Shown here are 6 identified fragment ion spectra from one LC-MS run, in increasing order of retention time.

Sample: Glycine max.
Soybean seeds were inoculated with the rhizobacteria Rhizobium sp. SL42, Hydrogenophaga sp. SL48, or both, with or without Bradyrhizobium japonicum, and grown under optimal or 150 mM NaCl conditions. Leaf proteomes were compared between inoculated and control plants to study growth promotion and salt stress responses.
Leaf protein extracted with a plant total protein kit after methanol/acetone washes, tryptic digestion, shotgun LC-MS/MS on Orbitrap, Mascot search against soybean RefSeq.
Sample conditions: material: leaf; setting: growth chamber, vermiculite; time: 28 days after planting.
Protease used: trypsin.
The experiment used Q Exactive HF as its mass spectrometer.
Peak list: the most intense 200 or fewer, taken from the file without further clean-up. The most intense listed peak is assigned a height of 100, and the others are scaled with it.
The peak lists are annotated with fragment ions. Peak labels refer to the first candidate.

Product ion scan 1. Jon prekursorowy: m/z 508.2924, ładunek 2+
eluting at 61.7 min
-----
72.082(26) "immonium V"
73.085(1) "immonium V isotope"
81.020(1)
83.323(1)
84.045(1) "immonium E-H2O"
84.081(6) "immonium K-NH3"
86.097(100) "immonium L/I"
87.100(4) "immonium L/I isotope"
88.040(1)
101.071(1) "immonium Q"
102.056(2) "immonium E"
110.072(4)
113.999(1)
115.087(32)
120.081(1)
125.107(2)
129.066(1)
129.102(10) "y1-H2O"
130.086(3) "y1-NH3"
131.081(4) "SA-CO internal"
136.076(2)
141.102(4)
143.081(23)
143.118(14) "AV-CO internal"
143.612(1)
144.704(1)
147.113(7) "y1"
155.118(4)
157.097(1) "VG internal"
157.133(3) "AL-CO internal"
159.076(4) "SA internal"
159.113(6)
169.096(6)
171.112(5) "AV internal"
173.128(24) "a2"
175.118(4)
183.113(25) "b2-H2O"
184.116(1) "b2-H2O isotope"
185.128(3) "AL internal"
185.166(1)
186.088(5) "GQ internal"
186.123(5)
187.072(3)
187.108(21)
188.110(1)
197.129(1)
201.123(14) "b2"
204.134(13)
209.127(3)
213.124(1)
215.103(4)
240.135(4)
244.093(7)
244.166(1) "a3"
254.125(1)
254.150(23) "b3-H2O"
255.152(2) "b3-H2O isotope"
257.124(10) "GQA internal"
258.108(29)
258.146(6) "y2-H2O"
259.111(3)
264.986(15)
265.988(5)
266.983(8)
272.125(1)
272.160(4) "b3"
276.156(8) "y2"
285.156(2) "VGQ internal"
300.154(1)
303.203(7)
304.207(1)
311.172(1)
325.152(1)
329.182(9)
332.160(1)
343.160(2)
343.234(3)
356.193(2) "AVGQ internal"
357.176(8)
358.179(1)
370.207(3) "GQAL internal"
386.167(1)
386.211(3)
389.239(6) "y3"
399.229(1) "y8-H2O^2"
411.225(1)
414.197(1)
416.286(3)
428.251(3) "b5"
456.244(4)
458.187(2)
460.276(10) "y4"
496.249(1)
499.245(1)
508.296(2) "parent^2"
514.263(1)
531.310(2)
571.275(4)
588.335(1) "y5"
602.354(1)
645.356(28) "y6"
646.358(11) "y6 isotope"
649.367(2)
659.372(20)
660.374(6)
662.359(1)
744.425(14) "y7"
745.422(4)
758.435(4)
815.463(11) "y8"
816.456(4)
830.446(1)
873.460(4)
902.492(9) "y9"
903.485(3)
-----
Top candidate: LSAVGQALEK (99%)
Elemental formula: C44H78N12O15 | Backbone bonds with an ion: 9 of 9 | Observed mass: 1014.570 Da
Further peaks fit a co-eluting peptide: AADVGADLVGK, charge 2, m/z 508.27; its peaks: 143.08 (b2), 204.13 (y2), 258.11 (b3), 303.20 (y3), 357.18 (b4), 414.20 (b5), 416.29 (y4), 531.31 (y5), 602.35 (y6), 659.37 (y7), 758.44 (y8)

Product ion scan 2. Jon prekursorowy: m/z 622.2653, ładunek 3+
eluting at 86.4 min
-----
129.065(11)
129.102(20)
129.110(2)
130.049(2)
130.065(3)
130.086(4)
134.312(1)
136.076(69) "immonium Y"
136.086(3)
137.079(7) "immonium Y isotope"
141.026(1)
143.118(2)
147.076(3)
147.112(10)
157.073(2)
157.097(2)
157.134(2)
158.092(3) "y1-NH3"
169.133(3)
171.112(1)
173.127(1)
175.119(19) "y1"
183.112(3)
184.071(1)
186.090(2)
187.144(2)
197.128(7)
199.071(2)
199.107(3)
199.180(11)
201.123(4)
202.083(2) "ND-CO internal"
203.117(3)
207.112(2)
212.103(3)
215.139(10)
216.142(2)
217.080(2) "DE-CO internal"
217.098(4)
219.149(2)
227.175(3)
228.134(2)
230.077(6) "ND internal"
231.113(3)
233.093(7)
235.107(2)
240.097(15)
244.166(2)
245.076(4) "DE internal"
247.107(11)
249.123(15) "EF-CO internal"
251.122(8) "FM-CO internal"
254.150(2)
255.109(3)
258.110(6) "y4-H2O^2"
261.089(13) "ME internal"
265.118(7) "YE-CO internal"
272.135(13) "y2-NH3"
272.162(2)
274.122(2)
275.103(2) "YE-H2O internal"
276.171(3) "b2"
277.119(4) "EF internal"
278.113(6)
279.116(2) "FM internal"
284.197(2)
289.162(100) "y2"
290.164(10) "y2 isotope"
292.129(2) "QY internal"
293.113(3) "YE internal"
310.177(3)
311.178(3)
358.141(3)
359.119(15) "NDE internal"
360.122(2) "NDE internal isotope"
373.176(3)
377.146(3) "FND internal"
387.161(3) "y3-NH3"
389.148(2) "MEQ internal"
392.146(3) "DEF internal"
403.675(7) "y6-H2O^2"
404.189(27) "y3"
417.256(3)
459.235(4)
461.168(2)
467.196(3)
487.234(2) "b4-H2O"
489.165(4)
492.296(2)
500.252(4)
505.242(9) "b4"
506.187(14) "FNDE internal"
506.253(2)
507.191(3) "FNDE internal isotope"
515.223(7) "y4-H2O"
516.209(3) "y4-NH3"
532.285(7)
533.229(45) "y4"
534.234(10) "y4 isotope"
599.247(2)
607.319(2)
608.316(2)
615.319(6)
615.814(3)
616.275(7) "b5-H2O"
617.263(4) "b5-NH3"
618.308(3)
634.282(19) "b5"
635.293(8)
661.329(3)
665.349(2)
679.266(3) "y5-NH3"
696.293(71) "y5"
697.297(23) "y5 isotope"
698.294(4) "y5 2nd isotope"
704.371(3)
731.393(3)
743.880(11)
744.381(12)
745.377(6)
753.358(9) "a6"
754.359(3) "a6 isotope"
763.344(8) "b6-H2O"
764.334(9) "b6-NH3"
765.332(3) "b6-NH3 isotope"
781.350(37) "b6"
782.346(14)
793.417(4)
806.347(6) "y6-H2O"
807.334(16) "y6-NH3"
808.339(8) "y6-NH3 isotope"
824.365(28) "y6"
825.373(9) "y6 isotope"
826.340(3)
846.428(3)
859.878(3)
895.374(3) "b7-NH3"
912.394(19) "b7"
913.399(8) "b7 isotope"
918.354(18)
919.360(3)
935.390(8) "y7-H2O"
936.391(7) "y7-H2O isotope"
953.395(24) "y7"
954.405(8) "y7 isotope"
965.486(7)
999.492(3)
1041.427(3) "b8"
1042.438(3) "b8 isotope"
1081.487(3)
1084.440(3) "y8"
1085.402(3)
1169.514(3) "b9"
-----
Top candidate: KFNDEFMEQYEDNR (99%)
Elemental formula: C80H113N21O29S | Backbone bonds with an ion: 11 of 13 | Observed mass: 1863.774 Da

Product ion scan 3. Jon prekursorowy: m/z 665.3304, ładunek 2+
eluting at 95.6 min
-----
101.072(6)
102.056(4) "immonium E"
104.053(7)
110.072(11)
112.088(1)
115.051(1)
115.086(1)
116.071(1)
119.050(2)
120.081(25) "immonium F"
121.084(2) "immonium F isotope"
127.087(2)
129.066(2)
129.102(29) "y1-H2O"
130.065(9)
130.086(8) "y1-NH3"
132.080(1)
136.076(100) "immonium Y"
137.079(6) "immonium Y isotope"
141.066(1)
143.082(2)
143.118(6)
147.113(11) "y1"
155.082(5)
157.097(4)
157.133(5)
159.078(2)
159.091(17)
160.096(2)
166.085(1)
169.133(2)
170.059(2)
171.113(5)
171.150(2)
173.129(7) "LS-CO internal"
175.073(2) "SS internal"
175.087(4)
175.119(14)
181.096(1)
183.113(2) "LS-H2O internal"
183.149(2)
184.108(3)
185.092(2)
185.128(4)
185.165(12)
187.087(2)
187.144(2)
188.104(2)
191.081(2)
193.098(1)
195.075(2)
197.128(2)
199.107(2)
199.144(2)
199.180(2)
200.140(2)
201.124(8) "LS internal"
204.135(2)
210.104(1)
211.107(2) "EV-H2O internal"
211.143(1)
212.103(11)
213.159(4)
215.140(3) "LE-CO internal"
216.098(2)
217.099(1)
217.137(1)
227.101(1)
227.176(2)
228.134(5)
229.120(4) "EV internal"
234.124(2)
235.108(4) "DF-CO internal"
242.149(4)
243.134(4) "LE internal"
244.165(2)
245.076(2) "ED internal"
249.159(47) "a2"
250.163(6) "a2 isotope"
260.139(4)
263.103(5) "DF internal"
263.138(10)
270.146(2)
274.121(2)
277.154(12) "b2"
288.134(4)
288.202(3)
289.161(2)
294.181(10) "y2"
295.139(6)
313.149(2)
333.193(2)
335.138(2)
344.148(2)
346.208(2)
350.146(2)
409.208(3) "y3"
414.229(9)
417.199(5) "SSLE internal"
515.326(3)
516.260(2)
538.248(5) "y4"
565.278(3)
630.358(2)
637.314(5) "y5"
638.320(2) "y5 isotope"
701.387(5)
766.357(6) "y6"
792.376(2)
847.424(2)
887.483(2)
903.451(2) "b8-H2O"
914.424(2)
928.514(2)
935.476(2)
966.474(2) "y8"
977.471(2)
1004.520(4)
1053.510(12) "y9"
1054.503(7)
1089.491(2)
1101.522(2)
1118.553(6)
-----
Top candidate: YLSSLEVEDFK (99%)
Elemental formula: C61H92N12O21 | Backbone bonds with an ion: 8 of 10 | Observed mass: 1328.646 Da

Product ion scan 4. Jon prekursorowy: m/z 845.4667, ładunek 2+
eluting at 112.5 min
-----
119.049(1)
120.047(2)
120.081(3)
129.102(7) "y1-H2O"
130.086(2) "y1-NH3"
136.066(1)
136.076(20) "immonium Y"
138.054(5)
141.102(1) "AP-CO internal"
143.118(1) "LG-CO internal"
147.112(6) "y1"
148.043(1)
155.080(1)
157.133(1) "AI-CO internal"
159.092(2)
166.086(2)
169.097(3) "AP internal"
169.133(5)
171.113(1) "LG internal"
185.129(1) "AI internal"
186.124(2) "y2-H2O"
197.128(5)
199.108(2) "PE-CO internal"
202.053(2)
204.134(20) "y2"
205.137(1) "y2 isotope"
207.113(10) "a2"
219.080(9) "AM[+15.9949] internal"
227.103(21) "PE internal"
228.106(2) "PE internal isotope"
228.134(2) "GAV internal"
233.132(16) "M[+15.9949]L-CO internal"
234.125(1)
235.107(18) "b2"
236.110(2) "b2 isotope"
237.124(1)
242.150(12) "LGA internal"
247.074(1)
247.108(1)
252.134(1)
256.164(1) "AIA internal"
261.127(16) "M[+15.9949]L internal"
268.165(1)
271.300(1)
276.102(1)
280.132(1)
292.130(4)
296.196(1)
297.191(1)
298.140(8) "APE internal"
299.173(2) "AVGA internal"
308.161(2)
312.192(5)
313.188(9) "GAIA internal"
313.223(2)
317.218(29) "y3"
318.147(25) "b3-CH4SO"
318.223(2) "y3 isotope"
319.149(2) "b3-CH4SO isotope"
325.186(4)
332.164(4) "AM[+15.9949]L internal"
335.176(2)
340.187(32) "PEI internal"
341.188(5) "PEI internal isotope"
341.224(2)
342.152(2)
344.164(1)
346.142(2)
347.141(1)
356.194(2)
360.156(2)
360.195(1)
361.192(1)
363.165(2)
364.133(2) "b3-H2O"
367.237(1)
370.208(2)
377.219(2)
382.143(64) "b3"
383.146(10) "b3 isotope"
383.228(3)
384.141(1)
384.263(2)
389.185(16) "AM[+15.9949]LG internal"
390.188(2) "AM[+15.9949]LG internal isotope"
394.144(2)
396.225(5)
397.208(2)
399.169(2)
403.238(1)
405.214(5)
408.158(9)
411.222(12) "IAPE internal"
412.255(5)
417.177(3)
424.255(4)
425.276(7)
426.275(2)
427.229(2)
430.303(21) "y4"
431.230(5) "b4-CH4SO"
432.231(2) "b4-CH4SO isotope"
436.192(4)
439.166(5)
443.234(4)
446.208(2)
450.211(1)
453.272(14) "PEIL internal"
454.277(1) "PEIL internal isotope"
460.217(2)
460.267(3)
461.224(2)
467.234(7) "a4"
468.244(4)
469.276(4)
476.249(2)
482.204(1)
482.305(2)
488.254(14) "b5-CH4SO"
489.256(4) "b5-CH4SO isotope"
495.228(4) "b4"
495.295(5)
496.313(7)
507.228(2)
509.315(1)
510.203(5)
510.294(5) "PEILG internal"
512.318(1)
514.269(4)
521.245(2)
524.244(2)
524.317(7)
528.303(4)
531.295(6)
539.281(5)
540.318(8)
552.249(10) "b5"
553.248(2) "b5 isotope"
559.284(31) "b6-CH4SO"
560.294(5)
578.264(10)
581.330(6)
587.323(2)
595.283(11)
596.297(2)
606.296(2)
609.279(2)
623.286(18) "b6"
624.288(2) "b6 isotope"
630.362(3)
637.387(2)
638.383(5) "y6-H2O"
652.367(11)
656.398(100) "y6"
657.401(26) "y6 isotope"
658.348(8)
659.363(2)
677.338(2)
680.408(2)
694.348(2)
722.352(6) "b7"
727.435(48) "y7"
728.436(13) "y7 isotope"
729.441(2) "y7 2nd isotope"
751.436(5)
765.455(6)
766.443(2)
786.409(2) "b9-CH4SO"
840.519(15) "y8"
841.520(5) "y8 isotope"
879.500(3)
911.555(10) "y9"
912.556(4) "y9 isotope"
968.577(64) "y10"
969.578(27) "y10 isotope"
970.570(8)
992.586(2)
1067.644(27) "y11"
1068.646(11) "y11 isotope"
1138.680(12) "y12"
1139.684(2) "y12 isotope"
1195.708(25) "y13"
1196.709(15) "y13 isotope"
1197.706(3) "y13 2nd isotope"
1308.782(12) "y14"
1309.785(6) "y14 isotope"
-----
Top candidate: YAM[+15.9949]LGAVGAIAPEILGK (99%)
Elemental formula: C77H128N18O22S | Backbone bonds with an ion: 14 of 16 | Observed mass: 1688.919 Da

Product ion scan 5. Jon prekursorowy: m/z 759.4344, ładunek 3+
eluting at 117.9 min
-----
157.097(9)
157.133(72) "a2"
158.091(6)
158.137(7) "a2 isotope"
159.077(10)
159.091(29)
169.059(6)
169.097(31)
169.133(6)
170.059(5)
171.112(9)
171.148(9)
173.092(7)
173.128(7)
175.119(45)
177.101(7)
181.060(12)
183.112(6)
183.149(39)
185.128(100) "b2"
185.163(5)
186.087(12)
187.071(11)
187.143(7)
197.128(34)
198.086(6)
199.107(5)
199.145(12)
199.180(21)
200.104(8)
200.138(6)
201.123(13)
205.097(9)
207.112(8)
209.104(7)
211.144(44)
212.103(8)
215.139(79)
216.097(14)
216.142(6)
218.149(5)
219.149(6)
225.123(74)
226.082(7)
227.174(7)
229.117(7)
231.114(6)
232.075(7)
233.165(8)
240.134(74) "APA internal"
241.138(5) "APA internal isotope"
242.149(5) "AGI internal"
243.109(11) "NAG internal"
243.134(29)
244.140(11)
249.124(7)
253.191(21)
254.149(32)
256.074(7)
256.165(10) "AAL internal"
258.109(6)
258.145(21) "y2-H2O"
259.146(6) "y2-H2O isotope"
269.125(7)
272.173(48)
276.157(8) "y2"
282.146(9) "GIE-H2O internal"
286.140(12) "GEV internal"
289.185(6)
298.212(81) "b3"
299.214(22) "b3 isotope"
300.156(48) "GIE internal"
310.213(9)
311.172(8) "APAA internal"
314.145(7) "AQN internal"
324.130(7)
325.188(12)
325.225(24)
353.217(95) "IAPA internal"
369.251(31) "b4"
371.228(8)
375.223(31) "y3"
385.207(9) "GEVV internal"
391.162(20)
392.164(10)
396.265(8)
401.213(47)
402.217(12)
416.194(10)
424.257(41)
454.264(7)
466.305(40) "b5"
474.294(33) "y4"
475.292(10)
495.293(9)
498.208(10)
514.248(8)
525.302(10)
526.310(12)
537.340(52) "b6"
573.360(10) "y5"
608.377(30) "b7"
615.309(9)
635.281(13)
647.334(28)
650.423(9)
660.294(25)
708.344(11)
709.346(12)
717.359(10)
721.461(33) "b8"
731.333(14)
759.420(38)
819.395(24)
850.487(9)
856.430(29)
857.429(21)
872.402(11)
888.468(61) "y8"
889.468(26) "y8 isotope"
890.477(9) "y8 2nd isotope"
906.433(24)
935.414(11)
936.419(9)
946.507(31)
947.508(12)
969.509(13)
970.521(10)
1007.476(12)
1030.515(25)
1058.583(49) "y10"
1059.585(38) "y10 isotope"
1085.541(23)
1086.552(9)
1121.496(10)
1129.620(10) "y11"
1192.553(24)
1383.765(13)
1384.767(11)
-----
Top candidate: ALIAPAALIAQNAGIEGEVVVEK (99%)
Elemental formula: C102H174N26O32 | Backbone bonds with an ion: 14 of 22 | Observed mass: 2275.281 Da

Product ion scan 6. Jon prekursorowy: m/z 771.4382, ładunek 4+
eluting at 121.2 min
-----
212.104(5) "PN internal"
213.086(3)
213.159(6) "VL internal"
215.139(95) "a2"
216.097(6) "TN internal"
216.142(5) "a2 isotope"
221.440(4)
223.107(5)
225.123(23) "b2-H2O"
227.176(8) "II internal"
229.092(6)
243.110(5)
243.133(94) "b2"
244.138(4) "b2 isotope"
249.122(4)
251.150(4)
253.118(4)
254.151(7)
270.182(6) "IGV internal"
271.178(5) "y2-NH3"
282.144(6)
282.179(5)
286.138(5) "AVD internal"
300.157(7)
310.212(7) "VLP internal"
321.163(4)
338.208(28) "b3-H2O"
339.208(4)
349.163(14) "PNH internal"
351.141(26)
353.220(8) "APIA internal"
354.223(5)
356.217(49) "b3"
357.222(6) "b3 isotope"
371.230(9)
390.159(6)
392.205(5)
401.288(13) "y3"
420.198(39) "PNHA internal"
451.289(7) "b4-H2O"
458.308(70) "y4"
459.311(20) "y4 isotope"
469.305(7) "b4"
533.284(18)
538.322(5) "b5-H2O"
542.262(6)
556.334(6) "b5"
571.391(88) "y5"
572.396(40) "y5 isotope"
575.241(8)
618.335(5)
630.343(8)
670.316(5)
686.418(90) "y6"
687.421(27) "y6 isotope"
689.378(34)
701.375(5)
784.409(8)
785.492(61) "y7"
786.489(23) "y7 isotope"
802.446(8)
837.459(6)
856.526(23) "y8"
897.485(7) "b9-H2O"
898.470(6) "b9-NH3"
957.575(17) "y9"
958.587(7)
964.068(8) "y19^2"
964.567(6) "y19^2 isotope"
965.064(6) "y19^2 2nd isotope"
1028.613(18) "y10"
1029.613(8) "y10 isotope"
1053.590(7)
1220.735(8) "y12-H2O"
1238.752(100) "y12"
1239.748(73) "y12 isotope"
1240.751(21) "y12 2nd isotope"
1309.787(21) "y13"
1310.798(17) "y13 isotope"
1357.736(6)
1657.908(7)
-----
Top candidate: EIILSTNSGQIGVLPNHAPIATAVDIGILR (99%)
Elemental formula: C137H232N38O42 | Backbone bonds with an ion: 15 of 29 | Observed mass: 3081.724 Da